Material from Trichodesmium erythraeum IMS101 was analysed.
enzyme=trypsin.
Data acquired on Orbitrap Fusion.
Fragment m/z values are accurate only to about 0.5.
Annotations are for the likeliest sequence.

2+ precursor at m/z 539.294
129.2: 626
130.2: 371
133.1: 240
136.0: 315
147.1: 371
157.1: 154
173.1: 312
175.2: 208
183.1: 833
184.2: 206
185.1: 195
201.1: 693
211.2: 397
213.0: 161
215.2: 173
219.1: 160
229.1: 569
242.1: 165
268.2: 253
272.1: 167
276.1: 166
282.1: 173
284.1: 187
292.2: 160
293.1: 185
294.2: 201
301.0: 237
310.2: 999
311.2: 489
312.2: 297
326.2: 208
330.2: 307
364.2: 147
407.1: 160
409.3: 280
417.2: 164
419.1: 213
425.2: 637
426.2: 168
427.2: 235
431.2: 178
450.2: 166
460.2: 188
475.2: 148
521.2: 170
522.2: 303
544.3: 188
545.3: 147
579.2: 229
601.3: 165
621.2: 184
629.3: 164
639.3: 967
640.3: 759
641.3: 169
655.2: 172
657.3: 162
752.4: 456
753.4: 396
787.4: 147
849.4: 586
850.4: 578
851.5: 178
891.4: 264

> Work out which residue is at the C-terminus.
It is lysine (K).

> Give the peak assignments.
mz,ion
147.1,y1
310.2,y2
639.3,y5
752.4,y6
849.4,y7
229.1,b2
326.2,b3
292.2,y2-H2O
293.1,y2-NH3
407.1,y3-H2O
522.2,b5-H2O
201.1,a2
425.2,y3 or y7++
136.0,imm(Y)

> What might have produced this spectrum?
{"IDPITIDYK": "99%"}